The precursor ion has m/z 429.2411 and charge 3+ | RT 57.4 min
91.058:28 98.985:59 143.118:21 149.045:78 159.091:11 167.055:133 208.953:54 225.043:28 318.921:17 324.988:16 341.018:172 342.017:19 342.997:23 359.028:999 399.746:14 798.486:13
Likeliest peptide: GLWMPLGREVK, possible
Observed mass: 1284.701 Da
Labelled peaks:
a2+	143.12
imm W	159.09
y7++	399.75
y7+	798.49

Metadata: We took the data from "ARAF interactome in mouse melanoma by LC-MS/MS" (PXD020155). Organism(s): Mus musculus. Recorded for this sample: strain: NRAS-mutated mouse melanoma cells; material: cultured melanoma cells; medium: HAM F-12 with 10% fetal bovine serum; extract: anti-ARAF immunoprecipitation, on-bead tryptic digest. Proteins were cut into peptides with trypsin. MS instrument: Q Exactive HF-X | fragmentation: HCD.